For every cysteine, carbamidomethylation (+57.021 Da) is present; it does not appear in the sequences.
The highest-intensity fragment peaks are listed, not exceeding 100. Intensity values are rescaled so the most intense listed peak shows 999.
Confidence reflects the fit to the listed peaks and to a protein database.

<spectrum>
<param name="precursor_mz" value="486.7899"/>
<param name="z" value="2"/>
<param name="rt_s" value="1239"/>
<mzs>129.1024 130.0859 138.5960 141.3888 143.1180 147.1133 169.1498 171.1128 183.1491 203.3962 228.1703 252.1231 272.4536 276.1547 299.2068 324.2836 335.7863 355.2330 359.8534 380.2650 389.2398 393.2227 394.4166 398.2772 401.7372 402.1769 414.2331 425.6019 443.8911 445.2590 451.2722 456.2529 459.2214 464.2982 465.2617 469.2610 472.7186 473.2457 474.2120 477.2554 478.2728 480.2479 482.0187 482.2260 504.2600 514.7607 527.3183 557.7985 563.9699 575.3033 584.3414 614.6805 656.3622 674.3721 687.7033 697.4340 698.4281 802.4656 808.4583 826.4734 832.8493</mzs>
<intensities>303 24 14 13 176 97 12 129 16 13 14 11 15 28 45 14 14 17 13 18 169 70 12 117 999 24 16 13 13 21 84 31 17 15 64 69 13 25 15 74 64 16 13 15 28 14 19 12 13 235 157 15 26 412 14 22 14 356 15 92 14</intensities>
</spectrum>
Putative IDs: {"AVKVADIEK": "99%"}
Monoisotopic mass: 971.5651 Da; Precursor error: +0.1 ppm; Explained intensity: 84%; Cleavages seen: 8 of 8; Precursor neutral mass: 971.565 Da
Annotated peaks: 129.1024 y1-H2O; 130.0859 y1-NH3; 143.1180 a2; 147.1133 y1; 171.1128 b2; 228.1703 internal VK; 276.1547 y2; 299.2068 b3; 380.2650 b4-H2O; 389.2398 y3; 393.2227 y7-NH3²⁺; 398.2772 b4; 401.7372 y7²⁺; 414.2331 internal KVAD; 451.2722 y8²⁺; 478.2728 prec-NH3²⁺; 504.2600 y4; 575.3033 y5; 584.3414 b6; 656.3622 y6-H2O; 674.3721 y6; 697.4340 b7; 802.4656 y7; 808.4583 b8-H2O; 826.4734 b8

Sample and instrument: Experimental condition: run type: standard. The experiment used HCD for fragmentation. Source: synthetic peptides.